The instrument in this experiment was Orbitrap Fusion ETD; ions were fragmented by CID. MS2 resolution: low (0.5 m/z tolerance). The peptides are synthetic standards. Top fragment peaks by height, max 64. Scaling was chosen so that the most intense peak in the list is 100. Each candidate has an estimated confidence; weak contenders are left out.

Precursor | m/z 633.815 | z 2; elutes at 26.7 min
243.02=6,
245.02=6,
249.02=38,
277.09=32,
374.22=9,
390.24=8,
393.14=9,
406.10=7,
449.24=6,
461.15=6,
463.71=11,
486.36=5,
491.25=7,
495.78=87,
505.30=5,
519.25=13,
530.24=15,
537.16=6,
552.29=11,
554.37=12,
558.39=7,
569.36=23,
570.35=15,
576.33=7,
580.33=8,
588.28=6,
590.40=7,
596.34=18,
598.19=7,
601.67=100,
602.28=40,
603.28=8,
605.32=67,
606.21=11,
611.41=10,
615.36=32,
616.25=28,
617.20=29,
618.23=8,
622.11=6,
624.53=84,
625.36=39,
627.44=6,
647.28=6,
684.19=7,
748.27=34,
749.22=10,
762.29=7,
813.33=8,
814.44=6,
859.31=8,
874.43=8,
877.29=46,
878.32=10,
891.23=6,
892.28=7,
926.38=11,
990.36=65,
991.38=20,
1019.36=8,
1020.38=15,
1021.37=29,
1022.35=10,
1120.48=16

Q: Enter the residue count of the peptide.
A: The peptide is 10 residues long.

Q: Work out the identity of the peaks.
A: 393.14 y3, 530.24 y4, 617.20 y5, 748.27 y6, 877.29 y7, 990.36 y8, 495.78 y8++, 552.29 y9++, 277.09 b2, 390.24 b3, 519.25 b4, 874.43 b7, 1021.37 b8, 1120.48 b9, 859.31 y7-H2O, 249.02 a2, 491.25 a4, 624.53 precursor-H2O++, 618.23 y5 iso1, 749.22 y6 iso1, 878.32 y7 iso1, 991.38 y8 iso1, 1022.35 b8 iso1

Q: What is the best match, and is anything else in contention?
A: YIIEMSHM[+15.9949]VK, probability 0.99

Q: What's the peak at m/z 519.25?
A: Peak at m/z 519.25, assigned b4: the first 4 residues (YIIE), charge 1+.

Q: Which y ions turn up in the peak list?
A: y3, y4, y5, y6, y7, y8 and y9.

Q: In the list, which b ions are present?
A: b2, b3, b4, b7, b8 and b9.